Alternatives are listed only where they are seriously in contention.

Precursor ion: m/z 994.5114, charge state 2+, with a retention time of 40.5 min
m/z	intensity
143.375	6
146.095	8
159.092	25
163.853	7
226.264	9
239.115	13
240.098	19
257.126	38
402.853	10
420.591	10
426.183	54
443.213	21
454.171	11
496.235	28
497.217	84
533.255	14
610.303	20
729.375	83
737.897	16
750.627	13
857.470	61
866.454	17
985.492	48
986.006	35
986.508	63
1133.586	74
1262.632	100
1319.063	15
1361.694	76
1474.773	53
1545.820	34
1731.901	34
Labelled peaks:
533.26,y4
729.38,y6
857.47,y7
986.51,y8
1133.59,y9
1262.63,y10
1361.69,y11
1474.77,y12
737.90,y12++
1545.82,y13
1731.90,y14
866.45,y14++
257.13,b2
443.21,b3
239.12,b2-H2O
240.10,b2-NH3
426.18,b3-NH3
496.24,b4-H2O
497.22,b4-NH3
610.30,b5-NH3
986.01,p-NH3++
159.09,Imm-W
Best hit: QQWALVEFEKPVTC[Carbamidomethyl]PR
ID confidence: 99%
Could also be: none
Molecular formula: C90H138N24O25S
Explained intensity: 88%
Backbone bonds with an ion: 10 of 15
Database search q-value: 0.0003
Residues whose order the peaks leave open: P11-V12, T13-R16

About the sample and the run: The protease here was trypsin. Tandem mass spectra were obtained on Q Exactive.